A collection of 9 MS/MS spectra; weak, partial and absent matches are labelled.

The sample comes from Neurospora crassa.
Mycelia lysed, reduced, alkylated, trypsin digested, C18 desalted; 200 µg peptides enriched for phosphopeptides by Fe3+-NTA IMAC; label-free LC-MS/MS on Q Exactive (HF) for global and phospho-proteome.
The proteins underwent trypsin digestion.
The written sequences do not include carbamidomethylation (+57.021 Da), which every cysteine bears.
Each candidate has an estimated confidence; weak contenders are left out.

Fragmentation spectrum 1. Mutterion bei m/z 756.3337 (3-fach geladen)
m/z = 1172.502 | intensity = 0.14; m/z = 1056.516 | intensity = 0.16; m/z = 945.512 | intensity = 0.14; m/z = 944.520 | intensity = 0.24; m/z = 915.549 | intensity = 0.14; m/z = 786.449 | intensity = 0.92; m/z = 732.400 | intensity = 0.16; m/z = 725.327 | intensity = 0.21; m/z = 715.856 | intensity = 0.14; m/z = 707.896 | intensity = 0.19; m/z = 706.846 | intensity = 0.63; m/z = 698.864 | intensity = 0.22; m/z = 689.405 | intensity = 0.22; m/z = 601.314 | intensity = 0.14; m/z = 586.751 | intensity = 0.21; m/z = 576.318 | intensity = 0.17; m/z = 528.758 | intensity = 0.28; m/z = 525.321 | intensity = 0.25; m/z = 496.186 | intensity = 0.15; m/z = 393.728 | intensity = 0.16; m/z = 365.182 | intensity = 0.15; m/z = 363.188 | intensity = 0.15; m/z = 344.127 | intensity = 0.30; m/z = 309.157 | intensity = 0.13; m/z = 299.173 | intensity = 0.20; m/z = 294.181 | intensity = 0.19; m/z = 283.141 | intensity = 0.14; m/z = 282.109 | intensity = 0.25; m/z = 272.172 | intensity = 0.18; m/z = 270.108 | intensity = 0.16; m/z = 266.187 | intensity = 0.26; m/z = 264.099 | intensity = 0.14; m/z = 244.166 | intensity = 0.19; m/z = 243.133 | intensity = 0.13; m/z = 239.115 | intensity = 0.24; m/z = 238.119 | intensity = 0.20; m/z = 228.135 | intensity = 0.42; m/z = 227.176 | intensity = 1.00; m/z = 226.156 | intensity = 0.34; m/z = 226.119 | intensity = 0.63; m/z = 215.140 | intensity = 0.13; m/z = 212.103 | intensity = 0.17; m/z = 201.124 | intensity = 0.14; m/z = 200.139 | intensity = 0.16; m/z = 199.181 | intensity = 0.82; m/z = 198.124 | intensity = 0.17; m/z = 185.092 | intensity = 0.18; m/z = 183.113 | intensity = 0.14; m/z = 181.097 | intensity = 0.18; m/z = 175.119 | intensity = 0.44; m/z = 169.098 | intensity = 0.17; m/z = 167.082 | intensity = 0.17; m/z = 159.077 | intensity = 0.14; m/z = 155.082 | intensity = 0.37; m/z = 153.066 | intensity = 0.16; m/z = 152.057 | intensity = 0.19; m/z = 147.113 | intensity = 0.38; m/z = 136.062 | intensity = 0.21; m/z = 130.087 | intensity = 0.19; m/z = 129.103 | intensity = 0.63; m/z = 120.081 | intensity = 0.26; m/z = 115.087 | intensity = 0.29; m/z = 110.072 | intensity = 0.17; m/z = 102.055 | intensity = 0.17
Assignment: (+42.01)-SST(+79.97)PMDIDEPGAGTPSLNVTR
Match confidence: 20%
Next best: (+42.01)-SSTPMDIDEPGAGT(+79.97)PSLNVTR, 20%; (+42.01)-SS(+79.97)TPMDIDEPGAGTPSLNVTR, 10%; (+42.01)-S(+79.97)STPMDIDEPGAGTPSLNVTR, 5%; anything else, 45%
The peaks do not settle the modification site.
Annotated peaks for the first candidate: 102.055 = a1; 175.119 = y1; 393.728 = y7(2+); 576.318 = y12-18(2+); 786.449 = y7; 944.520 = y9

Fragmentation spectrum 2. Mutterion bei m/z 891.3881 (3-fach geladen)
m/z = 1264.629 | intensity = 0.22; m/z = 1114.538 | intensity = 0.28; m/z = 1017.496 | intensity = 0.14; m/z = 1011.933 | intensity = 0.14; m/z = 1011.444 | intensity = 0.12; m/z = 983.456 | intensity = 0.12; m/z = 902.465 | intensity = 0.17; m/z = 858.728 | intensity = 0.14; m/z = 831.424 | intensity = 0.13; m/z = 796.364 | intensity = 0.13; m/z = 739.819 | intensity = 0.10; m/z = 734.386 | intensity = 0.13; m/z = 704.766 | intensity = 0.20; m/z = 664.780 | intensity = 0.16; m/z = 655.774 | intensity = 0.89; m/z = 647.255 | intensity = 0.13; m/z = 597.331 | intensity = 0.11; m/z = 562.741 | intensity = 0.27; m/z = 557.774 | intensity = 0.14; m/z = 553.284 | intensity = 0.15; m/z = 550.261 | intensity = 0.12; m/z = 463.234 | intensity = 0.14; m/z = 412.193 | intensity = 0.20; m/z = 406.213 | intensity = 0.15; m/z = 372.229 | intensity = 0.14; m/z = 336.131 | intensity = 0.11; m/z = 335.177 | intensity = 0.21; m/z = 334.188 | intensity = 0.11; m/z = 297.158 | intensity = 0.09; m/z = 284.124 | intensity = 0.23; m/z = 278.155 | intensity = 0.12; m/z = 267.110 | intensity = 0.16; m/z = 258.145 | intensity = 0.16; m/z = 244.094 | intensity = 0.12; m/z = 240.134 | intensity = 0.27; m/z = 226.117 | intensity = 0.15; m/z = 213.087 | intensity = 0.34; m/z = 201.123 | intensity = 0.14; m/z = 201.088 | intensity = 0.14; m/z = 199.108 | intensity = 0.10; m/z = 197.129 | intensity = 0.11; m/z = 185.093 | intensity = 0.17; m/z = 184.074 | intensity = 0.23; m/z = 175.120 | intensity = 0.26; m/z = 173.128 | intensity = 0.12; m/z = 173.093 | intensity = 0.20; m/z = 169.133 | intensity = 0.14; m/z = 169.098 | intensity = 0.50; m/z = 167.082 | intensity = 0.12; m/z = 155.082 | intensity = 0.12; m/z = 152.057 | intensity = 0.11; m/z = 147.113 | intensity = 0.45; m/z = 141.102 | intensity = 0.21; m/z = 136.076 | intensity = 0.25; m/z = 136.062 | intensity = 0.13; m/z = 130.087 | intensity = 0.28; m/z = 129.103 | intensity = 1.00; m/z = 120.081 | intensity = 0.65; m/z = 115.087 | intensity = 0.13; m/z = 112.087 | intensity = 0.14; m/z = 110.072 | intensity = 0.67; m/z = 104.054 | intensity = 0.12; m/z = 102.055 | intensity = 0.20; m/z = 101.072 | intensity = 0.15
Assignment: RS(+79.97)ADYDRYDADPAILSDDFAGMK
Match confidence: 90%
Next best: -
Chemical formula: C111H167N30O43PS
Intensity explained: 47%
Protein's organism: Neurospora crassa
Stretches of unproven order: R1-A10, P12-I14, L15-D18
Annotated peaks: 104.054 = Imm-M; 112.087 = Imm-R-17; 120.081 = Imm-F; 129.103 = y1-18; 130.087 = y1-17; 136.076 = Imm-Y; 147.113 = y1; 278.155 = y2; 284.124 = int(ADP); 335.177 = y3; 406.213 = y4; 412.193 = b4-98; 553.284 = y5; 562.741 = b9-98(2+); 597.331 = int(PAILSD); 647.255 = b10(2+); 655.774 = b11-98(2+); 704.766 = b11(2+); 739.819 = b13-98(2+); 796.364 = b14-98(2+); 858.728 = p-98(3+); 983.456 = y9; 1011.444 = b18-98(2+); 1264.629 = y12

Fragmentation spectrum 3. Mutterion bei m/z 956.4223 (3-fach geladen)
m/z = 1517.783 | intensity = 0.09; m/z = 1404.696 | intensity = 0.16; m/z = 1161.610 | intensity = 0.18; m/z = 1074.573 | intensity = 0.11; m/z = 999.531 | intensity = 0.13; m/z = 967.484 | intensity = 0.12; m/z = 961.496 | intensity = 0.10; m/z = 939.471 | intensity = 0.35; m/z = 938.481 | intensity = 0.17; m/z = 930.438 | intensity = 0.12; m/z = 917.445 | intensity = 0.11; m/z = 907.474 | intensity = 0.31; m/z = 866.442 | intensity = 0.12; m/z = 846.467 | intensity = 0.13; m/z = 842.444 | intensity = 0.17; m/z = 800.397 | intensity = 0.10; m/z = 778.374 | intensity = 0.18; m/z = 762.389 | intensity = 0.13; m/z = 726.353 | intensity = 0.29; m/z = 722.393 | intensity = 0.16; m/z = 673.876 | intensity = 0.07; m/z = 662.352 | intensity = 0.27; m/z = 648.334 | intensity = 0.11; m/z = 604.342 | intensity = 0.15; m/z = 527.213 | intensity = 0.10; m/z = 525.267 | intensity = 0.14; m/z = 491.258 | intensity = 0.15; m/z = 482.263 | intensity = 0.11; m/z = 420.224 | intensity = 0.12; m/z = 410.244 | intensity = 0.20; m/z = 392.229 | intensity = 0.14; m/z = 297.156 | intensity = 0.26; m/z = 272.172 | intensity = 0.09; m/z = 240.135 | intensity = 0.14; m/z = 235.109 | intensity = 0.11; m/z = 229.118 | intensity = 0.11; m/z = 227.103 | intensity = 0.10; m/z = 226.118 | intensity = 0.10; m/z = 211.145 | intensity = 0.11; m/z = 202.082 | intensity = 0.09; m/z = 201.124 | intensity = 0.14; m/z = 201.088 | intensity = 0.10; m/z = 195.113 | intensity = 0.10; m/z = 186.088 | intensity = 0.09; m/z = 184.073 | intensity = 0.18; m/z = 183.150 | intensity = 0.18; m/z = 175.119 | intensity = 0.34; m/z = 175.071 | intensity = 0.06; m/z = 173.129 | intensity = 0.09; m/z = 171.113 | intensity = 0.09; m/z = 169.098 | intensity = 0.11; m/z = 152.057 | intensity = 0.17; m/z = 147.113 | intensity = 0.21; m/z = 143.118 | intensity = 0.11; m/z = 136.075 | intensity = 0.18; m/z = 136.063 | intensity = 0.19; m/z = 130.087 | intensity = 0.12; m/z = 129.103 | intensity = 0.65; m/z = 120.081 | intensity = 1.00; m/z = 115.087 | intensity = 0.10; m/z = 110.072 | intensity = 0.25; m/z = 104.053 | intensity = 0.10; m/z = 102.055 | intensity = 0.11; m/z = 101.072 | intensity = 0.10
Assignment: SSADTT(+79.97)PPPQLDTLSNMTGFPM(+15.99)SFTK
Match confidence: 15%
Next best: SSADTTPPPQLDTLSNMT(+79.97)GFPM(+15.99)SFTK, 15%; SSADTTPPPQLDTLS(+79.97)NMTGFPM(+15.99)SFTK, 15%; SSADT(+79.97)TPPPQLDTLSNMTGFPM(+15.99)SFTK, 5%; anything else, 50%
The peaks do not settle the modification site.
Annotated peaks for the first candidate: 101.072 = Imm-Q; 104.053 = Imm-M; 120.081 = Imm-F; 129.103 = y1-18; 130.087 = y1-17; 147.113 = y1; 175.071 = b2; 482.263 = y4; 662.352 = y6-64; 726.353 = y6; 866.442 = y8-64; 930.438 = y8; 967.484 = y9-64

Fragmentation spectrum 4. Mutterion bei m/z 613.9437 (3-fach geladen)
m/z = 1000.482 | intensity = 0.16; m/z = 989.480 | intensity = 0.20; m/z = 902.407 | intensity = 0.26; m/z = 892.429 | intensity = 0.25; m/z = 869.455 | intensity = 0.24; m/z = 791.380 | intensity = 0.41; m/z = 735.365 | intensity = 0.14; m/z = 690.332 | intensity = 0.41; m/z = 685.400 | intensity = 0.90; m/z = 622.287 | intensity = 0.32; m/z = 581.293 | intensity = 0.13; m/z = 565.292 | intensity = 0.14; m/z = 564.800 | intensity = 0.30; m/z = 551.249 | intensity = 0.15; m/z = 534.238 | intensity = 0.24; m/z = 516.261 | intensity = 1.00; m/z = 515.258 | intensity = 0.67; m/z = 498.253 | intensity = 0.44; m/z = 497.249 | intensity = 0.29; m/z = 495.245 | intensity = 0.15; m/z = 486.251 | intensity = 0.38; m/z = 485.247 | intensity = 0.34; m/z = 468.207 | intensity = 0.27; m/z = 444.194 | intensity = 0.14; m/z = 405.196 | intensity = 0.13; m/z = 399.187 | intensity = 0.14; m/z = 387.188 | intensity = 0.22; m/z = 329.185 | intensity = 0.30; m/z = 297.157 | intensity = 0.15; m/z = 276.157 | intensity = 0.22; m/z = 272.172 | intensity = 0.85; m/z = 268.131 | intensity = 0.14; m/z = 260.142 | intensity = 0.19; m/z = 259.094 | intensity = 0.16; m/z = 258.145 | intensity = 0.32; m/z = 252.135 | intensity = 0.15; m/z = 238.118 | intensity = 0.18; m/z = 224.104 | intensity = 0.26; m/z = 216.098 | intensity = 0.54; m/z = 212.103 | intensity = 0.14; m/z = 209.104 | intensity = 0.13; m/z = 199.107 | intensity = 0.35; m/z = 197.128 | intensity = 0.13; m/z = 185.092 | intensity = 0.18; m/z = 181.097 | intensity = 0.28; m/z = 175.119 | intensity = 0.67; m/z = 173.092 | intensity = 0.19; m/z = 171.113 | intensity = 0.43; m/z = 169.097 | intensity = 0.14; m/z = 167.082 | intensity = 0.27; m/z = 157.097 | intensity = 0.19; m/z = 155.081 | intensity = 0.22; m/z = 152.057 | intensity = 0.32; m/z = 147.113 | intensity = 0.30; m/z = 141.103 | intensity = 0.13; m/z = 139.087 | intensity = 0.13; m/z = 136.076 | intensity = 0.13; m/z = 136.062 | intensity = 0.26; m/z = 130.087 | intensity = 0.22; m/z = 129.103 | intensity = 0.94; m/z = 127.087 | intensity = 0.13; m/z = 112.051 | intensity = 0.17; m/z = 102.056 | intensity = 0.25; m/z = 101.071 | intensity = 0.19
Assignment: ATS(+79.97)PTAELPTTGVEEEK
Match confidence: 70%
Next best: ATSPT(+79.97)AELPTTGVEEEK, 20%; anything else, 10%
The peaks do not settle the modification site.
Protein's organism: Neurospora crassa
Annotated peaks for the first candidate: 102.056 = Imm-E; 129.103 = y1-18; 130.087 = y1-17; 147.113 = y1; 155.081 = b2-18; 173.092 = b2; 258.145 = y2-18; 276.157 = y2; 387.188 = y3-18; 405.196 = y3; 495.245 = y9(2+); 534.238 = y4; 581.293 = p-98(3+); 690.332 = y6; 791.380 = y7; 892.429 = y8; 989.480 = y9

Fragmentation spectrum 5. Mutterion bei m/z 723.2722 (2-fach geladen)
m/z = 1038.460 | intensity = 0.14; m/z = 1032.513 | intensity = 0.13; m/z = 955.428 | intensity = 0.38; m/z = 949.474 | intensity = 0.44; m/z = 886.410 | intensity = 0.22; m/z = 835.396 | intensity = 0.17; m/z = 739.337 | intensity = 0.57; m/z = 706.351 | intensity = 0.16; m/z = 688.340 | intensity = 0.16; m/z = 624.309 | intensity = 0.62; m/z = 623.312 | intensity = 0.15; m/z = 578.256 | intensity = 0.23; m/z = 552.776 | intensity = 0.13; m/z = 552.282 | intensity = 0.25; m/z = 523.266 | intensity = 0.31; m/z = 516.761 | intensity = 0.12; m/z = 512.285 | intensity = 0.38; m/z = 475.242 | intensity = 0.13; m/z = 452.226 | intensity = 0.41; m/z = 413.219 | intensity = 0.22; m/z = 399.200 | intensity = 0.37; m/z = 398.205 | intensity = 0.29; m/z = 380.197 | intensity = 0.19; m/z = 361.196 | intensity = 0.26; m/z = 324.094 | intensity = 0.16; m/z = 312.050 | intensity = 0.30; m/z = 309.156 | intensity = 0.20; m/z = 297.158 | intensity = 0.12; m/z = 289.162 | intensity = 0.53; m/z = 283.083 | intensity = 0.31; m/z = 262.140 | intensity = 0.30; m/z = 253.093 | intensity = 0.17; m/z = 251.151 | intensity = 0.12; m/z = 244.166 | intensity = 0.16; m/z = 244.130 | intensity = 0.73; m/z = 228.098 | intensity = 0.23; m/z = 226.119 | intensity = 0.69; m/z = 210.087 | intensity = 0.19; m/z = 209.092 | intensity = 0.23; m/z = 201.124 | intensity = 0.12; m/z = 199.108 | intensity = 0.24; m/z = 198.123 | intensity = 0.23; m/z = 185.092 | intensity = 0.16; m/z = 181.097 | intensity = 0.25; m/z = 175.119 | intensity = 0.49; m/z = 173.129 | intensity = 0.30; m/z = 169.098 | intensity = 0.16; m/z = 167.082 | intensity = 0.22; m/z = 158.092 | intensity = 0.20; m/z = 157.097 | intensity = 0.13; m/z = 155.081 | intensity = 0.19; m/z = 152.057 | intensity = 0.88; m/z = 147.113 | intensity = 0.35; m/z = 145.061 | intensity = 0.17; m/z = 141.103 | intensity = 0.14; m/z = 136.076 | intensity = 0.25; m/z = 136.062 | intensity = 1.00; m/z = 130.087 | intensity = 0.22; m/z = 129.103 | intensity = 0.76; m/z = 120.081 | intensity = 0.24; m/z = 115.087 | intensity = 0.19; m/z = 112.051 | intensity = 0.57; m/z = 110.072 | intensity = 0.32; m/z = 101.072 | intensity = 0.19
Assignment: GSTM(+15.99)S(+79.97)FDTAYGGR
Match confidence: 95%
Next best: -
Chemical formula: C56H85N16O25PS
Intensity explained: 24%
Protein's organism: Neurospora crassa
Stretches of unproven order: G1-S2, T3-S5
Annotated peaks: 120.081 = Imm-F; 136.076 = Imm-Y; 145.061 = b2; 158.092 = y1-17; 175.119 = y1; 228.098 = b3-18; 289.162 = y3; 452.226 = y4; 523.266 = y5; 624.309 = y6; 739.337 = y7; 886.410 = y8; 955.428 = y9-98

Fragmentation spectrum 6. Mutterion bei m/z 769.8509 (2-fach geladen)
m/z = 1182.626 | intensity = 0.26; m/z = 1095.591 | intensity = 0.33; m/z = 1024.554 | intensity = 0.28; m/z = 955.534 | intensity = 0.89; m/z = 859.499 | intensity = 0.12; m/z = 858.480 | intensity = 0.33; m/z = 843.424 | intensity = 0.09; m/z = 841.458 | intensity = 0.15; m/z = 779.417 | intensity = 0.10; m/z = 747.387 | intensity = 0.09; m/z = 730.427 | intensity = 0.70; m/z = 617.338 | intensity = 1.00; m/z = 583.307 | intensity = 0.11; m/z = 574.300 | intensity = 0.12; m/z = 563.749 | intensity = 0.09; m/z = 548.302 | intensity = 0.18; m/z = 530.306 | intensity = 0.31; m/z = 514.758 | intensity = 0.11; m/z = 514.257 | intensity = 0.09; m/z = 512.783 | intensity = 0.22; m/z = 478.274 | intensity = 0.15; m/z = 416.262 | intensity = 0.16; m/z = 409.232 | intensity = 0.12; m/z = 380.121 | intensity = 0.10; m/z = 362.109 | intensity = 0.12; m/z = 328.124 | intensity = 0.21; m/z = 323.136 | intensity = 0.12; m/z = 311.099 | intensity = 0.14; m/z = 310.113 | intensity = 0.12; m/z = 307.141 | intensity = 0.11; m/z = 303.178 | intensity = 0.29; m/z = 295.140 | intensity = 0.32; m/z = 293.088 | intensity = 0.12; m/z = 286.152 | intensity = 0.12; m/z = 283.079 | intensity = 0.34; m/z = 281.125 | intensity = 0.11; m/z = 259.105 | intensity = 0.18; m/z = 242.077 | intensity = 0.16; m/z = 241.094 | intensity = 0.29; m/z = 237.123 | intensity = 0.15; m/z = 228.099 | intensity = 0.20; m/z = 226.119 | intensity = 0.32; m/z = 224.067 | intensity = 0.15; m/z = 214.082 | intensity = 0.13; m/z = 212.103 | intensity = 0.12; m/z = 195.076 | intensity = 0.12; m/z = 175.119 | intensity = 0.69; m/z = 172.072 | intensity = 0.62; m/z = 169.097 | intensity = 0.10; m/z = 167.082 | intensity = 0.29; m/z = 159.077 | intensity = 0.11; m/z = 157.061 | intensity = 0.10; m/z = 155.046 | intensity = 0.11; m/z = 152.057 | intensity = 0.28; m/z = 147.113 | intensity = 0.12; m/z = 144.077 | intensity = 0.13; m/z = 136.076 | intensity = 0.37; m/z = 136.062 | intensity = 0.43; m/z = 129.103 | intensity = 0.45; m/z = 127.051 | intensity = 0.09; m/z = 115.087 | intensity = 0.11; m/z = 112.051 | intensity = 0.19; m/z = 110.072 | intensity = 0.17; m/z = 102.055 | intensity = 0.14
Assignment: NGSSAS(+79.97)PQLSNLQR
Match confidence: 99%
Next best: -
Chemical formula: C58H100N21O26P
Intensity explained: 56%
Protein's organism: Neurospora crassa
Stretches of unproven order: N1-G2, S4-S6
Annotated peaks: 144.077 = a2; 155.046 = b2-17; 159.077 = int(SA); 172.072 = b2; 175.119 = y1; 226.119 = int(PQ); 241.094 = b3-18; 242.077 = b3-17; 259.105 = b3; 286.152 = y2-17; 303.178 = y2; 328.124 = b4-18; 416.262 = y3; 478.274 = y8(2+); 512.783 = y9-98(2+); 530.306 = y4; 548.302 = y10-98(2+); 617.338 = y5; 730.427 = y6; 841.458 = y7-17; 858.480 = y7; 955.534 = y8; 1024.554 = y9-98; 1095.591 = y10-98; 1182.626 = y11-98

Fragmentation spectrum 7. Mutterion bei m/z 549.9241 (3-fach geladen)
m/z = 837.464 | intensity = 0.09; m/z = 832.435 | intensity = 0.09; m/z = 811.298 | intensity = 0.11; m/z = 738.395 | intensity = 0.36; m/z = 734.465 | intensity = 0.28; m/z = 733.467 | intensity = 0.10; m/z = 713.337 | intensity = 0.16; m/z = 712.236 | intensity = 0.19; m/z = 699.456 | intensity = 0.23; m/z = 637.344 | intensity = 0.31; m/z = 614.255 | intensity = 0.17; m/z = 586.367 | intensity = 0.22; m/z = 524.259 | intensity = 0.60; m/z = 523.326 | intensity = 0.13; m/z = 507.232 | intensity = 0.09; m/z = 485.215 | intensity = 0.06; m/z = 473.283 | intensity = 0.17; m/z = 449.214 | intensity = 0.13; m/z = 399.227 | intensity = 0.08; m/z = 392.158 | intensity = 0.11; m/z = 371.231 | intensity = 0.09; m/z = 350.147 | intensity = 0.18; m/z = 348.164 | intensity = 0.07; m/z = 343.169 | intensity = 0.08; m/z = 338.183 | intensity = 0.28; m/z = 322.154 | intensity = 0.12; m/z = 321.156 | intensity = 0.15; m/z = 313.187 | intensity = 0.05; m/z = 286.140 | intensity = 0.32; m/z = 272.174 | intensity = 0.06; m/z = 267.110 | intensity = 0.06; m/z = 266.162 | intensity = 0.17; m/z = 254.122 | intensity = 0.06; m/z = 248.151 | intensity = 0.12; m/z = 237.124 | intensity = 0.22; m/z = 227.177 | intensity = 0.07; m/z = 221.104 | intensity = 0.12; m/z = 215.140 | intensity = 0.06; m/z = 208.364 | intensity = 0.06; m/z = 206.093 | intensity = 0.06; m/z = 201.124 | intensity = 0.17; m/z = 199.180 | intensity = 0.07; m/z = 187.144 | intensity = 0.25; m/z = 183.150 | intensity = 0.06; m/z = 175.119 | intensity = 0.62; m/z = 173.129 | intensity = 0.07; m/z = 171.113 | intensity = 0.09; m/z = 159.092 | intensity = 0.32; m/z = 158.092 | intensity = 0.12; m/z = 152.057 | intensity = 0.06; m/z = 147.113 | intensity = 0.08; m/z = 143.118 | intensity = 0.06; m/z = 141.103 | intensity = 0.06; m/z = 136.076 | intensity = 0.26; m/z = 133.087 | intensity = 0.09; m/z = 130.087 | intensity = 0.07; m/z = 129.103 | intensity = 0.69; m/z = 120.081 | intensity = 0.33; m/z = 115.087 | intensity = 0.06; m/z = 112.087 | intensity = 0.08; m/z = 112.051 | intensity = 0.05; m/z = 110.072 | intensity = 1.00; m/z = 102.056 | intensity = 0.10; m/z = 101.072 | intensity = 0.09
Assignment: TYT(+79.97)HEVVTLWYR
Match confidence: 70%
Next best: T(+79.97)YTHEVVTLWYR, 30%
The peaks do not settle the modification site.
Protein's organism: Neurospora crassa
Annotated peaks for the first candidate: 102.056 = Imm-E; 110.072 = Imm-H; 112.087 = Imm-R-17; 136.076 = Imm-Y; 158.092 = y1-17; 159.092 = Imm-W; 173.129 = int(VT-28); 175.119 = y1; 187.144 = int(TL-28); 201.124 = int(VT); 215.140 = int(TL); 237.124 = a2; 254.122 = y3-17(2+); 267.110 = int(HE); 321.156 = y2-17; 338.183 = y2; 485.215 = b4-98; 507.232 = y3-17; 524.259 = y3; 614.255 = b5-98; 637.344 = y4; 712.236 = b5; 738.395 = y5; 811.298 = b6; 837.464 = y6

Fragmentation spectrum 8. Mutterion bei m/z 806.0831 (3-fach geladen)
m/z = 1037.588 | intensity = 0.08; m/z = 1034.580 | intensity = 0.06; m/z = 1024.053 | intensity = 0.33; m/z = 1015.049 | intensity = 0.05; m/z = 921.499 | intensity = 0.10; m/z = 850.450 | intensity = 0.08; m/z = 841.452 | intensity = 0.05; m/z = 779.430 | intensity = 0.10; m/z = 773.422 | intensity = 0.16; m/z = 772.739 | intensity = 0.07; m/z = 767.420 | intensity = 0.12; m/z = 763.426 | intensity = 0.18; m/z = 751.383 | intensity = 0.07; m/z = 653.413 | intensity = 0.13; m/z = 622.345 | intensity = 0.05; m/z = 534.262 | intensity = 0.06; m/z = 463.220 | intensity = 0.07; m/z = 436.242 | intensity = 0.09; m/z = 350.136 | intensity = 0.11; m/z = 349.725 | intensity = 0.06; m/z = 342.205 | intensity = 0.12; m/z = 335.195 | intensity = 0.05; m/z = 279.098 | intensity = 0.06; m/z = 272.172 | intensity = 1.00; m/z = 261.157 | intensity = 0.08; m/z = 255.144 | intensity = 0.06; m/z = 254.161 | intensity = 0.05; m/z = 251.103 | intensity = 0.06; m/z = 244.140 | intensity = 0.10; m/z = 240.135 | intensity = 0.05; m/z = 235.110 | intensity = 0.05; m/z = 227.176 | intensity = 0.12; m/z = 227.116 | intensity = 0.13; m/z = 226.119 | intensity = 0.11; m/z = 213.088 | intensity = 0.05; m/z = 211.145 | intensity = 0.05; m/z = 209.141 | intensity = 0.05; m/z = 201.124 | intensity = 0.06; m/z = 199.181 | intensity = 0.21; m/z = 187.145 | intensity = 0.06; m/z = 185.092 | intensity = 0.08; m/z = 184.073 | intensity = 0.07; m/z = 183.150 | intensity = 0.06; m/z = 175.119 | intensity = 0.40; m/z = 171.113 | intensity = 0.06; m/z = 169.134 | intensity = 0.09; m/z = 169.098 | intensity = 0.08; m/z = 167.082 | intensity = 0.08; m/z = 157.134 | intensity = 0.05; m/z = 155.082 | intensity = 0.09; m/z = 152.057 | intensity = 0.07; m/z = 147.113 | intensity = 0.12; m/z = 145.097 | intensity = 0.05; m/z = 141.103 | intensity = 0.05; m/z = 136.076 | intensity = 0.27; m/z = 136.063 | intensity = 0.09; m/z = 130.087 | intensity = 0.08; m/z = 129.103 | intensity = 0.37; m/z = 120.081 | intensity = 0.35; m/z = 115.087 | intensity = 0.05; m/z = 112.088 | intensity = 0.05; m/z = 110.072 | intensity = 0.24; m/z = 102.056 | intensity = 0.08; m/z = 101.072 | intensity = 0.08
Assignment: SRPQIVVAADETLVGSRPST(+79.97)PR
Match confidence: 50%
Next best: SRPQIVVAADETLVGSRPS(+79.97)TPR, 5%; anything else, 45%
The peaks do not settle the modification site.
Annotated peaks for the first candidate: 101.072 = Imm-Q; 102.056 = Imm-E; 112.088 = Imm-R-17; 175.119 = y1; 227.116 = b2-17; 244.140 = b2; 254.161 = y2-18; 255.144 = y2-17; 272.172 = y2; 773.422 = p-98(3+); 1024.053 = b20-98(2+); 1037.588 = b10

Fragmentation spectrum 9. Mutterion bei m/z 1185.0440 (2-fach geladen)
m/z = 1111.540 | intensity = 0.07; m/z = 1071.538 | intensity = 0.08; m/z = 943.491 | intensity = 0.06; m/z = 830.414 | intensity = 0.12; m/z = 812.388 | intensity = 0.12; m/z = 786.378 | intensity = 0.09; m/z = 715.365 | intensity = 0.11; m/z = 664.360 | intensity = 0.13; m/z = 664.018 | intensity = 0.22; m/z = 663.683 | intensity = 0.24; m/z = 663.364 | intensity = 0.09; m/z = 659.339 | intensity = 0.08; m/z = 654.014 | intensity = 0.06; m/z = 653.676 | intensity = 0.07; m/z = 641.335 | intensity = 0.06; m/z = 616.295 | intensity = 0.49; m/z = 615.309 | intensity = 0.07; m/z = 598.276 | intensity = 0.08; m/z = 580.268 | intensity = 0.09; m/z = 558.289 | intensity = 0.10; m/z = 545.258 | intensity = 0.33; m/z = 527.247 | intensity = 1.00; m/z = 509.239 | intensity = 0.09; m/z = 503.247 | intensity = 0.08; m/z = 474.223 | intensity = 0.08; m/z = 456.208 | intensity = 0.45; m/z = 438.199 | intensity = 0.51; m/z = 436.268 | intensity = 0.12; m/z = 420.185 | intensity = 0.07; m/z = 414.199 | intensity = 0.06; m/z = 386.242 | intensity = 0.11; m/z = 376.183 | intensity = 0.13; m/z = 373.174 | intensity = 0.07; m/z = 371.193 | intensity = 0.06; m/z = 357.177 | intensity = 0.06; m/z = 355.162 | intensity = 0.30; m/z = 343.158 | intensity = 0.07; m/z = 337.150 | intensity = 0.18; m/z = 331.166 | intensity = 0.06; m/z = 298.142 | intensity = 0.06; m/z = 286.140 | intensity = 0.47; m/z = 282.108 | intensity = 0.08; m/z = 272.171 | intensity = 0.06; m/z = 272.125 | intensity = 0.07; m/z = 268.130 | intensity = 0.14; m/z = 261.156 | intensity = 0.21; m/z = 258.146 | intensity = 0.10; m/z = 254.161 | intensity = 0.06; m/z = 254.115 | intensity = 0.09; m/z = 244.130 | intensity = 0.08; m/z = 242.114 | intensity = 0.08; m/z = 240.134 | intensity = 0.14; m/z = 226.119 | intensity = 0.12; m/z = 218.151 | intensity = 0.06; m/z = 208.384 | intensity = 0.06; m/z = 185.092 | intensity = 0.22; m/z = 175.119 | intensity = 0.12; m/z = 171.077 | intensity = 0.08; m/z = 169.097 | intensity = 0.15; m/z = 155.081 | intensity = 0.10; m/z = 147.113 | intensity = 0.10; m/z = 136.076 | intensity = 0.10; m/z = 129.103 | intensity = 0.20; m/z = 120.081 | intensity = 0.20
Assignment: (+42.01)-AATSTAAVDQLAADLGNTS(+79.97)LDNK
Match confidence: 85%
Next best: (+42.01)-AATSTAAVDQLAADLGNT(+79.97)SLDNK, 10%
The peaks do not settle the modification site.
Chemical formula: C94H158N27O42P
Intensity explained: 54%
Protein's organism: Neurospora crassa
Stretches of unproven order: A1-A2, D9-L11, A12-L20
Annotated peaks for the first candidate: 129.103 = y1-18; 147.113 = y1; 185.092 = b2; 244.130 = y2-17; 258.146 = a3; 261.156 = y2; 268.130 = b3-18; 286.140 = b3; 355.162 = b4-18; 357.177 = int(DQL); 371.193 = int(LAAD); 373.174 = b4; 376.183 = y3; 414.199 = int(AVDQ); 456.208 = b5-18; 474.223 = b5; 527.247 = b6-18; 545.258 = b6; 558.289 = y5-98; 616.295 = b7; 659.339 = y6-98; 715.365 = b8; 812.388 = b9-18; 943.491 = y9-98; 1071.538 = b11